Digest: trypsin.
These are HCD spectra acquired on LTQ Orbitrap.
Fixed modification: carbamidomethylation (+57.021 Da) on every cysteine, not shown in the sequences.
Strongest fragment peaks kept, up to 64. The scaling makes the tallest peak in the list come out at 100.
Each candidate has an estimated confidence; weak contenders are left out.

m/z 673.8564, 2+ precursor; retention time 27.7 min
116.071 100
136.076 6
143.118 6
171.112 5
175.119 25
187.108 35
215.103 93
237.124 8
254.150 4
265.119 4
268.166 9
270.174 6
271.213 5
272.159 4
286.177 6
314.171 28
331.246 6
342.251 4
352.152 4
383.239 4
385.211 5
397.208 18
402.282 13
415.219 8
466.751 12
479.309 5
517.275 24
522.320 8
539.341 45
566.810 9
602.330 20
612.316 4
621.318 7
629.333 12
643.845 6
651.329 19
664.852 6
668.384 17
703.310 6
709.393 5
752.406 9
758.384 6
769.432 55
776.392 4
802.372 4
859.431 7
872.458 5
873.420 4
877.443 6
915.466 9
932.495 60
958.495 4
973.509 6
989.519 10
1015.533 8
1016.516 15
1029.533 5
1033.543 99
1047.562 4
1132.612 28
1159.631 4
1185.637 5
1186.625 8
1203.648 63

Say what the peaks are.
175.119 = y1, 331.246 = y2, 402.282 = y3, 539.341 = y4, 668.384 = y5, 769.432 = y6, 932.495 = y7, 466.751 = y7^2+, 1033.543 = y8, 517.275 = y8^2+, 1132.612 = y9, 566.810 = y9^2+, 1203.648 = y10, 602.330 = y10^2+, 215.103 = b2, 314.171 = b3, 415.219 = b4, 522.320 = y4-NH3, 752.406 = y6-NH3, 915.466 = y7-NH3, 1015.533 = y8-H2O, 1016.516 = y8-NH3, 1185.637 = y10-H2O, 1186.625 = y10-NH3, 397.208 = b4-H2O, 116.071 = a1, 187.108 = a2, 286.177 = a3, 664.852 = parent-H2O^2+, 143.118 = internal-AV-CO, 171.112 = internal-AV, 237.124 = internal-TY-CO, 254.150 = internal-AVT-H2O, 265.119 = internal-TY, 272.159 = internal-AVT, 136.076 = immonium Y

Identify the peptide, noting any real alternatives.
[+28.0313]-DAVTYTEHAK[+28.0313]R
P(correct): 0.90

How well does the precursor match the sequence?
m/z (calc) = 673.8568; error = -0.6 ppm.